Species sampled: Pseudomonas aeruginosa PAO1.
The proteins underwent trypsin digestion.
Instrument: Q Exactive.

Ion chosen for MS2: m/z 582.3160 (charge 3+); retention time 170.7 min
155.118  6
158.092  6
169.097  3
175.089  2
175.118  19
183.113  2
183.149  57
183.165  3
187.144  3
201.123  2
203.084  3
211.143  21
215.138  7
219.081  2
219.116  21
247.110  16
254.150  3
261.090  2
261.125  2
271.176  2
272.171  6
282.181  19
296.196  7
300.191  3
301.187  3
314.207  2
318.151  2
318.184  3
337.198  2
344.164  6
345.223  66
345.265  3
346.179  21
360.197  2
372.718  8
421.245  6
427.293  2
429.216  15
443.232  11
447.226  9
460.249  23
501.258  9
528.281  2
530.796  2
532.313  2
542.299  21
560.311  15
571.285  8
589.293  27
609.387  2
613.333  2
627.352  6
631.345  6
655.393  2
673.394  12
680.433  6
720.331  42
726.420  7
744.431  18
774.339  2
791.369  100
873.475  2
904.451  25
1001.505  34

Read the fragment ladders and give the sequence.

Precursor: m/z 582.3160; charge: 3+; neutral mass: 1743.926 Da.

From a start of water plus a proton (19.018), the y ions read from the C-terminal end:
y1 175.118: +156.100 = R
y3 345.223: +170.105 = a gap (could be A + V, or G + L/I, in either order)
y4 460.249: +115.026 = D
y5 589.293: +129.044 = E
y6 720.331: +131.038 = M
y7 791.369: +71.038 = A
y8 904.451: +113.082 = L/I
y9 1001.505: +97.054 = P
Interval from the last y ion to the full peptide (MH+): 743.43 = a stretch that the mass alone does not identify

Stepping through the b ions from the N-terminus, beginning from a proton (1.007):
b2 247.110: +246.103 = a gap (could be M(+15.99) + V, in either order)
b3 346.179: +99.069 = V
b4 447.226: +101.047 = T
b5 560.311: +113.085 = L/I
b6 673.394: +113.083 = L/I
b7 744.431: +71.037 = A

Combined: [246.103 Da]VTLLAPLAMED[170.105 Da]R. These steps give only the mass of each gap. L = Leu or Ile.

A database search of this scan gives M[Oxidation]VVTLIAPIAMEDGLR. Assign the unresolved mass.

- M[Oxidation]V: calculated 246.104, observed 246.103
- GL: calculated 170.106, observed 170.105
Peptide mass: 1743.926 Da (calculated).

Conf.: high
Peak annotations: 791.369 (y7), 345.223 (y3), 183.149 (internal PI-28), 720.331 (y6), 1001.505 (y9), 589.293 (y5), 904.451 (y8), 460.249 (y4), 346.179 (b3), 211.143 (internal PI), 219.116 (a2), 542.299 (b5-18), 282.181 (b3-64), 175.118 (y1), 744.431 (b7), 247.110 (b2), 429.216 (b4-18), 560.311 (b5), 673.394 (b6), 501.258 (y9(2+)), 447.226 (b4), 571.285 (y5-18), 215.138 (internal TL), 296.196 (internal VTL-18), 726.420 (b7-18), 158.092 (y1-17), 680.433 (b7-64), 187.144 (internal TL-28), 169.097 (internal AP), 318.184 (a3), 300.191 (internal VVT), 203.084 (internal AM), 314.207 (internal VTL), 427.293 (internal VTLI), 201.123 (internal VT), 774.339 (y7-17), 271.176 (y2-17), 175.089 (internal AM-28), 183.113 (b2-64), 532.313 (a5), 261.090 (internal ME)